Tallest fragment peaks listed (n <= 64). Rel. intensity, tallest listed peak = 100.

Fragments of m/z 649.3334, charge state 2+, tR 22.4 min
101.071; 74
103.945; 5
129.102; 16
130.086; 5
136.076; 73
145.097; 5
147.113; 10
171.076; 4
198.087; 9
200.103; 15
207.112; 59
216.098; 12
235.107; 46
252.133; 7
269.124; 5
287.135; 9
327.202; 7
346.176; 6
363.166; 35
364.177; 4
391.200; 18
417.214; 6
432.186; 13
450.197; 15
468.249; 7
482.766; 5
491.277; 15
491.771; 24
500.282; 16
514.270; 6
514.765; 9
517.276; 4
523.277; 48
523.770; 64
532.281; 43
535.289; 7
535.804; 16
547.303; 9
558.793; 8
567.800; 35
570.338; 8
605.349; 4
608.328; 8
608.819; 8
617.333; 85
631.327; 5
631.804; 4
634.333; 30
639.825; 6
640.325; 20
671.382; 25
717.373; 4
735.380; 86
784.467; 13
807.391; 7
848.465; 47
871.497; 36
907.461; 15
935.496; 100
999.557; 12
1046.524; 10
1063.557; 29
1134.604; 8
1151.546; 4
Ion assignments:
- 147.11: y1 +K
- 391.20: y3 +PM(ox)
- 547.30: y4 +R
- 634.33: y5 +S
- 735.38: y6 +T
- 848.47: y7 +L
- 935.50: y8 +S
- 468.25: y8 2+
- 1063.56: y9 +Q
- 532.28: y9 2+
- 567.80: y10 2+ +A
- 235.11: b2 +YA
- 363.17: b3 +Q
- 450.20: b4 +S
- 907.46: b8
- 1151.55: b10 +PM(ox)
- 129.10: y1-H2O
- 130.09: y1-NH3
- 327.20: y3-CH4SO
- 570.34: y5-CH4SO
- 671.38: y6-CH4SO
- 717.37: y6-H2O
- 784.47: y7-CH4SO
- 871.50: y8-CH4SO
- 999.56: y9-CH4SO
- 1046.52: y9-NH3
- 500.28: y9-CH4SO 2+
- 523.28: y9-H2O 2+
- 523.77: y9-NH3 2+
- 535.80: y10-CH4SO 2+
- 558.79: y10-H2O 2+
- 432.19: b4-H2O
- 207.11: a2
- 617.33: prec-CH4SO 2+
- 640.33: prec-H2O 2+
- 198.09: internal-QS-H2O
- 200.10: internal-AQ
- 216.10: internal-QS
- 269.12: internal-AQS-H2O
- 287.14: internal-AQS
- 101.07: Q immonium
- 136.08: Y immonium
Call: YAQSLTSRPM(ox)K 99%
Chemical formula: C55H92N16O18S
Monoisotopic mass: 1296.6496 Da
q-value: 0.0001

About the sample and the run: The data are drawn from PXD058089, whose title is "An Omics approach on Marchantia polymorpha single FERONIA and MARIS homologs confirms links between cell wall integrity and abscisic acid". Organism: Marchantia polymorpha. The peptides come from proteins digested with trypsin. MS instrument: Q Exactive Plus | fragmentation: HCD.